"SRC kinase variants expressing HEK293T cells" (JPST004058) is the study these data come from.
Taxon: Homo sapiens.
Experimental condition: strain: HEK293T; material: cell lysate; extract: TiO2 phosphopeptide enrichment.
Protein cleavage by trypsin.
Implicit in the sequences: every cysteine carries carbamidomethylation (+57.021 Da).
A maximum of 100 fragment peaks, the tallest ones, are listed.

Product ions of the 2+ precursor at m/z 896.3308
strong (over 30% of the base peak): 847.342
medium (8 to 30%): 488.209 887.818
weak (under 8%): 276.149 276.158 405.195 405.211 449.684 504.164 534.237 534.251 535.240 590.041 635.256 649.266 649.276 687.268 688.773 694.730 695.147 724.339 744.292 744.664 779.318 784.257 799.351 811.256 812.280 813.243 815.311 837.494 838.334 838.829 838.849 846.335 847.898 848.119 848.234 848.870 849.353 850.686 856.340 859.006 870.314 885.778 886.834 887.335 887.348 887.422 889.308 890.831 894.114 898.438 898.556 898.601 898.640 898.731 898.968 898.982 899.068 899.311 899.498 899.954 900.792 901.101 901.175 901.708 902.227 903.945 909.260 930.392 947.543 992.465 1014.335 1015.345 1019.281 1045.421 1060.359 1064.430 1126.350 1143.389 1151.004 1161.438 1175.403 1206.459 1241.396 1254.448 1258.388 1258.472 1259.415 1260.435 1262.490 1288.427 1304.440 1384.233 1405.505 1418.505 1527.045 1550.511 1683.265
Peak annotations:
y_2: 276.16
y_3: 405.20
y_4: 534.24
y_5: 649.27
y_9: 1175.40
y_10: 1304.44
b_4: 488.21
b_6: 784.26
b_8: 1014.34
b_9: 1143.39
b_10: 1258.39
y_10-H3PO4: 1206.46
b_7-H3PO4: 815.31
b_9-H3PO4: 1045.42
b_9-NH3: 1126.35
b_10-NH3: 1241.40
b_12-H3PO4: 1418.51
precursor-H3PO4^2: 847.34
precursor-H2O^2: 887.34
precursor-NH3^2: 887.82
Candidate: RSEDES[+79.9663]ETEDEEEK
Estimated probability: 90%
Alternative assignments: RSEDESET[+79.9663]EDEEEK [10%]
Localization is not certain.
Modifications: phosphorylation on S6 | Calculated monoisotopic mass: 1790.6367 Da | Matched intensity: 47% | Protein's organism: Homo sapiens | Stretches of unproven order: R1-D4, E7-T8, E13-K14